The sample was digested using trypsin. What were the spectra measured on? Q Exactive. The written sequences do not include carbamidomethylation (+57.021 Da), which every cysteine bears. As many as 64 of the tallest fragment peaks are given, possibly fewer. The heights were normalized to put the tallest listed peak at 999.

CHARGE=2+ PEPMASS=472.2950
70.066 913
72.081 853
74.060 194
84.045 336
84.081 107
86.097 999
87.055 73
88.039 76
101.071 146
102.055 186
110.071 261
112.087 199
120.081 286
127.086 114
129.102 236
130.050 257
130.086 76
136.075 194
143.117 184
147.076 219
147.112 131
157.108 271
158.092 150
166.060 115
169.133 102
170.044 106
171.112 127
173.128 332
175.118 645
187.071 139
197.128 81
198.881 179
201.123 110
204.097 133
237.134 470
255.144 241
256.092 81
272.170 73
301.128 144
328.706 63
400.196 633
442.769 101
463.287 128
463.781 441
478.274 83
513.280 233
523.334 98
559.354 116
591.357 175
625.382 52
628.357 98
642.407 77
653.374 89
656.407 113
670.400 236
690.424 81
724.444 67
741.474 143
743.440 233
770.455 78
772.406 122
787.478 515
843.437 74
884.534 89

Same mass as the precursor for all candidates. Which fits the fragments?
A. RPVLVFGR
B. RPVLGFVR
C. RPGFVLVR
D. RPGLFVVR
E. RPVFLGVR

Candidate B, RPVLGFVR. Number of matched b and y ions: 5 for A, 7 for B, 4 for C, 4 for D and 5 for E.

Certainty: 99%
Peak labels:
ion	m/z
y(1) +R	175.118
y(4) +GFV	478.274
y(5) +L	591.357
y(6) +V	690.424
y(7) +P	787.478
b(5)	523.334
b(6) +F	670.400
y(1)-H2O	157.108
y(1)-NH3	158.092
y(7)-NH3	770.455
b(2)-NH3	237.134
b(6)-NH3	653.374
a(6)	642.407
p-H2O^2	463.287
p-NH3^2	463.781
internal LG-CO	143.117
internal PV-CO	169.133
internal LG	171.112
internal PV	197.128
immonium P	70.066
immonium V	72.081
immonium L/I	86.097
immonium R-NH3	112.087
immonium F	120.081